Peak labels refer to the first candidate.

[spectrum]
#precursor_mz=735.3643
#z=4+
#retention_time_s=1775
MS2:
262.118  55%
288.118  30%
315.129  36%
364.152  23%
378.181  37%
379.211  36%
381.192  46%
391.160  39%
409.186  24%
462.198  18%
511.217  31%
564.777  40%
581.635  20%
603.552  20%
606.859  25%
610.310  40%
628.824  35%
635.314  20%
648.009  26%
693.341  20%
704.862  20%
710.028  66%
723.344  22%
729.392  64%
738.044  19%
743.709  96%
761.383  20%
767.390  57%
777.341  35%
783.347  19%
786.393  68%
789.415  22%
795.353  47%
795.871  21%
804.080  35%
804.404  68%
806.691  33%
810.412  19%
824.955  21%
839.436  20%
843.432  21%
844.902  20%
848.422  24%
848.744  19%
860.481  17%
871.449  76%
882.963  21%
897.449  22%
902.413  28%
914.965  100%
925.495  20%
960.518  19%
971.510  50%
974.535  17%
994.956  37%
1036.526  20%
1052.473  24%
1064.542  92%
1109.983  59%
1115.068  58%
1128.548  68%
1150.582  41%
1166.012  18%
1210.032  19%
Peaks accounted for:
* 635.314 = y5
* 1128.548 = y10
* 564.777 = y10 2+
* 628.824 = y11 2+
* 693.341 = y12 2+
* 786.393 = y14 2+
* 871.449 = y16 2+
* 914.965 = y17 2+
* 610.310 = y17 3+
* 971.510 = y18 2+
* 648.009 = y18 3+
* 1064.542 = y20 2+
* 710.028 = y20 3+
* 1115.068 = y21 2+
* 743.709 = y21 3+
* 1150.582 = y22 2+
* 767.390 = y22 3+
* 848.422 = y24 3+
* 897.449 = y25 3+
* 511.217 = b4
* 882.963 = y17-CH4SO 2+
* 378.181 = b3-H2O
* 288.118 = int. TGE
* 315.129 = int. DQA
* 364.152 = int. TFD
* 391.160 = int. FDQ
* 462.198 = int. FDQA
Peptide call: FTFDQATGELSGLVSEKPTSAHAM[Oxidation]IER
Conf.: almost certain, 99%
PTMs: oxidation on M24
Chemical formula: C127H200N34O44S
Monoisotopic mass: 2937.4178 Da
Precursor mass error: +3.5 ppm
Explained intensity: 54%
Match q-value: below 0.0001
Measured neutral mass: 2937.428 Da
Looks chimeric with: GFGFIAQDDGGADVFC[Carbamidomethyl]HHTAIQTDGFR/4 at m/z 735.58, with b3 262.118, y3 379.211, b4 409.186, y6 723.344

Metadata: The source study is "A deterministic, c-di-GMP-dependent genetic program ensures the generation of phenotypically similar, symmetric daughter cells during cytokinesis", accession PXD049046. The sample was prepared from Myxococcus xanthus. Conditions of this sample: material: cells; treatment: biotin 100 µM and cephalexin 35 µg/ml; time: 4 h; medium: 1% CTT liquid medium; extract: streptavidin enrichment of biotinylated proteins, on-bead tryptic digest. Enzyme: trypsin. How were the spectra acquired? On Orbitrap Exploris 480, using HCD.